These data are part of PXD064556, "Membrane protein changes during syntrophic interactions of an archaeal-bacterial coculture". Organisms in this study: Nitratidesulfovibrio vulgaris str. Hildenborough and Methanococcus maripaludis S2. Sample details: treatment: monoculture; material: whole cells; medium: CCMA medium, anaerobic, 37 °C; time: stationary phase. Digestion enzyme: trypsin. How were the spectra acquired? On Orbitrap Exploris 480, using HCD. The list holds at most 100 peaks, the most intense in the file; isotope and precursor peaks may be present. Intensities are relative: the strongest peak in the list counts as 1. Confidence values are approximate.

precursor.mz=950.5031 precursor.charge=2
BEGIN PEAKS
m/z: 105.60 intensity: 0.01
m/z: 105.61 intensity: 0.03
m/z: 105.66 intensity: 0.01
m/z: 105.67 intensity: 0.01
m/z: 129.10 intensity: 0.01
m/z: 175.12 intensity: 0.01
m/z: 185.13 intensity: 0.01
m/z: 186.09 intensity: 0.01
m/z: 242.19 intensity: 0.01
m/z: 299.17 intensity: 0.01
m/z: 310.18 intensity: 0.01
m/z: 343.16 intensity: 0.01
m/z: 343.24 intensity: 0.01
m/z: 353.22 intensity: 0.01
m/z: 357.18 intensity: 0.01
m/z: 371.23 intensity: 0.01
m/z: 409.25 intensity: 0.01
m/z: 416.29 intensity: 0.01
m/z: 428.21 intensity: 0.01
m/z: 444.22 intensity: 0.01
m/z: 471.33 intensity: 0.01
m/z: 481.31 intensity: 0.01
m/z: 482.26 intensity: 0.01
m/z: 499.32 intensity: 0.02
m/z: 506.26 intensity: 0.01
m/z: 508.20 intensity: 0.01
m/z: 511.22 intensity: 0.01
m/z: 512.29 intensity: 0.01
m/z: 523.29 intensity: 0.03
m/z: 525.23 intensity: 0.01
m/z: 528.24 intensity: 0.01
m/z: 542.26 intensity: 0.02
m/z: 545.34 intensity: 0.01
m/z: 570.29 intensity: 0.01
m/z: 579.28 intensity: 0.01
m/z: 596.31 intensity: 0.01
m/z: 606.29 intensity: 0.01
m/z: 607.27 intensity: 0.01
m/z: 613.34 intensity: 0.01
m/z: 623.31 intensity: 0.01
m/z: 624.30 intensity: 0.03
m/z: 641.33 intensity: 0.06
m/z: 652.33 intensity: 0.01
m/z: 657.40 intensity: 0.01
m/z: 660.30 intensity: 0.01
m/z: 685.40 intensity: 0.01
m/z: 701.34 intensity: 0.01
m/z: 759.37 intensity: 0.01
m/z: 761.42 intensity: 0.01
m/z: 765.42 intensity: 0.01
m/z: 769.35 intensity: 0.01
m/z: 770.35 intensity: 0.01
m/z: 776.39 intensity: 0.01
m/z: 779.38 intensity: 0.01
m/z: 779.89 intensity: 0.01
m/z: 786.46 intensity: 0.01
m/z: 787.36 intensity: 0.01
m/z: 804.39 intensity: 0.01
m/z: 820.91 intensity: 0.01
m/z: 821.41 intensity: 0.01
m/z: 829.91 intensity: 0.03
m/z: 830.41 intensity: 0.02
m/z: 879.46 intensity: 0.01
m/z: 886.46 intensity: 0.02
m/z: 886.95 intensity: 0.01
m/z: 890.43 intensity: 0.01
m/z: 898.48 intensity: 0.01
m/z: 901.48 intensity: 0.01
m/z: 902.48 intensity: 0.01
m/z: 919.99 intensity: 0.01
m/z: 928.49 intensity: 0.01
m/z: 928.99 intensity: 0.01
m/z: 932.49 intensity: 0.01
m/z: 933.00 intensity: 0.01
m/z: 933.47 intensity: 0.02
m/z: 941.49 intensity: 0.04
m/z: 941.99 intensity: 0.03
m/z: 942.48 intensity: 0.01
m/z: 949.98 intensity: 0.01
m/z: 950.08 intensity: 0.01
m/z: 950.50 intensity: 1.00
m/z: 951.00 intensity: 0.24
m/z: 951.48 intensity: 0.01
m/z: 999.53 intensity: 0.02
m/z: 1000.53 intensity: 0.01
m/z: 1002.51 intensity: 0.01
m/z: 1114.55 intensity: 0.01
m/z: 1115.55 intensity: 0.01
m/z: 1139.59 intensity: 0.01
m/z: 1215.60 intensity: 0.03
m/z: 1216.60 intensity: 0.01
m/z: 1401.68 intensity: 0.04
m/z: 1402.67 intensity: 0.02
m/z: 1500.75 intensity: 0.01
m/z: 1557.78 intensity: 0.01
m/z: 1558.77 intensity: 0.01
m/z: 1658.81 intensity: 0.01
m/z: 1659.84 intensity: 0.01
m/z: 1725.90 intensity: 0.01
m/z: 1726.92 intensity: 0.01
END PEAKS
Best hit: KLTGVWTDTHSEELKR, 0.99
PTMs: none; Precursor error: +3.5 ppm; Share of listed intensity explained: 77%; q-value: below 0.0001; Source protein: Translation initiation factor 2 subunit gamma (eif2g, Q6LXY6); Location: 27-42; Measured neutral mass: 1898.992 Da
Fragment matches: 175.12 y1, 242.19 b2, 343.24 b3, 353.22 internal ELK-H2O, 371.23 internal ELK, 416.29 y3, 444.22 internal TGVW, 471.33 a5, 481.31 b5-H2O, 499.32 b5, 545.34 y4, 570.29 b10++, 657.40 a6, 685.40 b6, 701.34 y11++, 761.42 y6, 779.38 y13++, 779.89 y13++ isotope, 786.46 b7, 820.91 y14-H2O++, 821.41 y14-H2O++ isotope, 829.91 y14++, 830.41 y14++ isotope, 886.46 y15++, 898.48 y7, 901.48 b8, 902.48 b8 isotope, 941.49 prec-H2O++, 941.99 prec-H2O++ isotope, 950.50 prec++, 951.00 prec++ isotope, 999.53 y8, 1000.53 y8 isotope, 1002.51 b9, 1114.55 y9, 1115.55 y9 isotope, 1139.59 b10, 1215.60 y10, 1216.60 y10 isotope, 1401.68 y11, 1500.75 y12, 1557.78 y13, 1558.77 y13 isotope, 1658.81 y14, 1725.90 b15